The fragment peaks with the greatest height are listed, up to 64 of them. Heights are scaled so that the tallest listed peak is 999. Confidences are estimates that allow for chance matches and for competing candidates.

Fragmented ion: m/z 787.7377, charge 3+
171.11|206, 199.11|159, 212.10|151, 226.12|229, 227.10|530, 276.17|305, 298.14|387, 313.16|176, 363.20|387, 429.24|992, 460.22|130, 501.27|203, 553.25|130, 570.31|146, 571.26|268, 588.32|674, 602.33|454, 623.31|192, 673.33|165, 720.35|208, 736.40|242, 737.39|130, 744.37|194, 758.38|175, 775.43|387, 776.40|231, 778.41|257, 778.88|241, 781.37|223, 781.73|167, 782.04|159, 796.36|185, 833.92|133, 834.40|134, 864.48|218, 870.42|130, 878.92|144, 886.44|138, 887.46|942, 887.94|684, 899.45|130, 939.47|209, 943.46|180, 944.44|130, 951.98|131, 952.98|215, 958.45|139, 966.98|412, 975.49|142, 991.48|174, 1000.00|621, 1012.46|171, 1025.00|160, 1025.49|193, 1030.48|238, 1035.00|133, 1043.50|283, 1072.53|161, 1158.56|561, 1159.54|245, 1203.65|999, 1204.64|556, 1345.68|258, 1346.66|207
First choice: KFSPGAPGGSGSQPNQKLGHPEAL
Match probability: 90%
Calculated mass: 2360.1873 Da
Intensity explained: 58%
Cleavages seen: 11 of 23
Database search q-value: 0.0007
Source protein: Zyxin (ZYX, Q15942)
Taxon: Homo sapiens
Measured neutral mass: 2360.191 Da
Stretches of unproven order: K1-F2, P4-A6, P7-S10, P14-Q16, G19-H20, P21-L24
Fragment ions: 171.11 = internal LG | 212.10 = internal PN | 226.12 = internal QP | 227.10 = internal PE | 276.17 = b2 | 298.14 = internal PEA | 363.20 = b3 | 429.24 = y4 | 570.31 = b6-H2O | 571.26 = b13-NH3 2+ | 588.32 = b6 | 602.33 = y11 2+ | 623.31 = y6 | 736.40 = y7 | 781.73 = precursor-H2O 3+ | 864.48 = y8 | 878.92 = y18-NH3 2+ | 886.44 = b10 | 887.46 = y18 2+ | 943.46 = b11 | 966.98 = b20 2+ | 991.48 = y21-NH3 2+ | 1000.00 = y21 2+ | 1030.48 = b12 | 1035.00 = y22-NH3 2+ | 1043.50 = y22 2+ | 1158.56 = b13 | 1203.65 = y11

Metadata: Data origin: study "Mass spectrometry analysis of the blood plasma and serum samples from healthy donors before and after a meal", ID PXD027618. The biological material was derived from Homo sapiens. Experimental condition: material: blood serum; clinical group: healthy; extract: endogenous peptides (below 10 kDa ultrafiltrate, C18 desalted). There was no protease digestion in this experiment. Instrument of acquisition: Q Exactive HF.